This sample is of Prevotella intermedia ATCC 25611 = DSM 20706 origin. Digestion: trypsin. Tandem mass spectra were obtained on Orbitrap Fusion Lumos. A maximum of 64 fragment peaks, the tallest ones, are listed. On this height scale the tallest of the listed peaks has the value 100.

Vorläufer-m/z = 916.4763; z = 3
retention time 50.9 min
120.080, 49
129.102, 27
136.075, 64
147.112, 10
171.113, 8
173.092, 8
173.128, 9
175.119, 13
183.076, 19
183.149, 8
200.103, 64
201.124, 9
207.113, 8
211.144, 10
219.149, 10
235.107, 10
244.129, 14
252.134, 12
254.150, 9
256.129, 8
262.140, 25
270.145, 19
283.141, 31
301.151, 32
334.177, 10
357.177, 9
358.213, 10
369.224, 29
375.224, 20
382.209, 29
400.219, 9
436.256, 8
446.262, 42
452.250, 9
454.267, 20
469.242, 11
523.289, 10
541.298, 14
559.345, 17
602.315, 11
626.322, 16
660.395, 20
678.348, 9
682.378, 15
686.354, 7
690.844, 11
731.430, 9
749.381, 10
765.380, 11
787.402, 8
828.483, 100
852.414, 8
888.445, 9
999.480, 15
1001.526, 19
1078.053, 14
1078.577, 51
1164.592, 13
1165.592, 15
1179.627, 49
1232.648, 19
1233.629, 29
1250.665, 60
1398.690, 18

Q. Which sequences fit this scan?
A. AQTVSSADKLYSFVATYSPATLALDK
Match confidence: 0.99

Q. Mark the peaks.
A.
Imm-F 120.080
y1-H2O 129.102
Imm-Y 136.075
y1 147.112
internal VA 171.113
internal AT 173.092
internal TV-CO 173.128
b2-NH3 183.076
b2 200.103
internal TV 201.124
internal SF-CO 207.113
internal SF 235.107
y2-H2O 244.129
internal PAT-H2O 252.134
internal SPA 256.129
y2 262.140
internal PAT 270.145
b3-H2O 283.141
b3 301.151
internal SFV 334.177
internal SPAT 357.177
y3 375.224
b4-H2O 382.209
b4 400.219
y4 446.262
internal PATLA 454.267
b5-H2O 469.242
y5 559.345
y6 660.395
b13-H2O++ 690.844
y7 731.430
b14++ 749.381
y8 828.483
b9 888.445
b10 1001.526
y10 1078.577
b11 1164.592
y22-H2O++ 1165.592
y11 1179.627
y12-H2O 1232.648
y12 1250.665
b13 1398.690

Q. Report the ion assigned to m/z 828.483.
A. m/z 828.483 is y8: the last 8 residues (PATLALDK), charge 1+.

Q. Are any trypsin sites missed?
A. 1, on the C-terminal side of K9.

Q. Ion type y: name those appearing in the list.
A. y1, y2, y3, y4, y5, y6, y7, y8, y10, y11 and y12.

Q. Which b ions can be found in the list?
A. b2, b3, b4, b9, b10, b11, b13 and b14.